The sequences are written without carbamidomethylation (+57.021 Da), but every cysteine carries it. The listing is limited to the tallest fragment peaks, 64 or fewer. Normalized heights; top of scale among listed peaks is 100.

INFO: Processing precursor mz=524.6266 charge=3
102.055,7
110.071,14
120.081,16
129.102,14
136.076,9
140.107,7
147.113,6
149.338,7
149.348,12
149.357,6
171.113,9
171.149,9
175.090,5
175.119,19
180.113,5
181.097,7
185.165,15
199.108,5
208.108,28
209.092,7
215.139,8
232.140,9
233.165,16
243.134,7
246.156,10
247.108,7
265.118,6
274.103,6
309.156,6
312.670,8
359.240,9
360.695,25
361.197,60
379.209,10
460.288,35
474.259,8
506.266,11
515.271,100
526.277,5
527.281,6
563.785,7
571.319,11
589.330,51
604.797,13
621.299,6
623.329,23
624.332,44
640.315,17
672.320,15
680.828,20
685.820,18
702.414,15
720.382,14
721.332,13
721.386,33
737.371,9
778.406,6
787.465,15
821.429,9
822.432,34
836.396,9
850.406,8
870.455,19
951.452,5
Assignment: REFRLEGEPVALR
Match confidence: 0.90
Precursor error: -0.0 ppm; Matched intensity: 18%; Cleavages seen: 4 of 12; Source protein: Interleukin-1 receptor type 2 (IL1R2, P27930); Protein positions: 37-49; Protein's organism: Homo sapiens; Measured neutral mass: 1570.858 Da
Matched peaks: y1+ = 175.12 | y3+ = 359.24 | y8+ = 870.46 | b4+ = 589.33 | b5+ = 702.41 | b3-H2O++ = 208.11 | b4-H2O+ = 571.32 | immonium E = 102.06 | immonium F = 120.08
Likely interfering peptide: QPTPPFFGR (2+), giving y2+ = 232.14 | y3+ = 379.21 | y4+ = 526.28 | y5+ = 623.33 | y6+ = 720.38 | y7+ = 821.43

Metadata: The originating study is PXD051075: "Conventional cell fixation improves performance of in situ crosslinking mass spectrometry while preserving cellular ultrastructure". The study covers Escherichia coli and Homo sapiens. Experimental condition: strain: A549; material: cells; treatment: no fixation; dose: 1 mM labeling reagent; time: 30 min labeling; medium: Ham's F-12K with 10% FBS. The protease used was trypsin. Instrument: Orbitrap Eclipse (fragmentation by HCD).